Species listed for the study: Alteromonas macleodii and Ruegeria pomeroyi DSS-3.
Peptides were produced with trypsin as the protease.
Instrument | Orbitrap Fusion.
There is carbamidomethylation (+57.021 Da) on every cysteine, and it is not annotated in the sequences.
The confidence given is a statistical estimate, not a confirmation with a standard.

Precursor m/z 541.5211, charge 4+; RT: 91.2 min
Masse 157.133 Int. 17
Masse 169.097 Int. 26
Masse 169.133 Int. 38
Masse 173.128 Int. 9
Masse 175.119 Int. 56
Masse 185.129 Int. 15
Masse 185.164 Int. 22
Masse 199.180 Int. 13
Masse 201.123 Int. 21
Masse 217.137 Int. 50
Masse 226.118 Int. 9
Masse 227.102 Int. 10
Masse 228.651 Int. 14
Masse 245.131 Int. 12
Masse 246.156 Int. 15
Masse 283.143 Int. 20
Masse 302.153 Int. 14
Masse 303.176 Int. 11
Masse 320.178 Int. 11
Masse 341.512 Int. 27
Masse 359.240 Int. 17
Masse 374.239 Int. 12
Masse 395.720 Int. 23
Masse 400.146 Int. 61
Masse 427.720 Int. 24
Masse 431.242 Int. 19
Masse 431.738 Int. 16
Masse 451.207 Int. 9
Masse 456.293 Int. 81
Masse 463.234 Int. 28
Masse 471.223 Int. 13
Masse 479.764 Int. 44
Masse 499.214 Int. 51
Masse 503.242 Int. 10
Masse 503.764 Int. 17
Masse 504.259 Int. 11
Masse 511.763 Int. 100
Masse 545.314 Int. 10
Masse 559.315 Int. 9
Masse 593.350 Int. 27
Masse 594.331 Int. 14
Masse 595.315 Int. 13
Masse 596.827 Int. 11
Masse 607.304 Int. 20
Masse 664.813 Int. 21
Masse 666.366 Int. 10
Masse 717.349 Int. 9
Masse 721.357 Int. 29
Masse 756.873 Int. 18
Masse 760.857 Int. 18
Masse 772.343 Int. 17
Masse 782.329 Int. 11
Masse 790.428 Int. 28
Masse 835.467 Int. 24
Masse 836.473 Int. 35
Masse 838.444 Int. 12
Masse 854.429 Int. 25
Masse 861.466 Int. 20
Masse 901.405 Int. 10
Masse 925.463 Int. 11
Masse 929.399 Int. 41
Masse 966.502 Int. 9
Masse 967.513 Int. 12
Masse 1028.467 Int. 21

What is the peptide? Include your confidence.
* MMHVPEGFVIPAGGM[Oxidation]HPLAR: 99%

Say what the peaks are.
  157.13 internal LA-CO
  169.10 internal PA
  175.12 y1
  185.13 internal LA
  226.12 internal PAG
  227.10 internal PE
  228.65 y4 2+
  246.16 y2
  341.51 y10 3+
  359.24 y3
  395.72 y8-CH4SO 2+
  400.15 b3
  427.72 y8 2+
  456.29 y4
  463.23 y9 2+
  471.22 a4
  479.76 y10-CH4SO 2+
  499.21 b4
  511.76 y10 2+
  593.35 y5
  782.33 b7
  790.43 y8-CH4SO
  854.43 y8
  861.47 y9-CH4SO
  901.41 a8
  925.46 y9
  929.40 b8
  1028.47 b9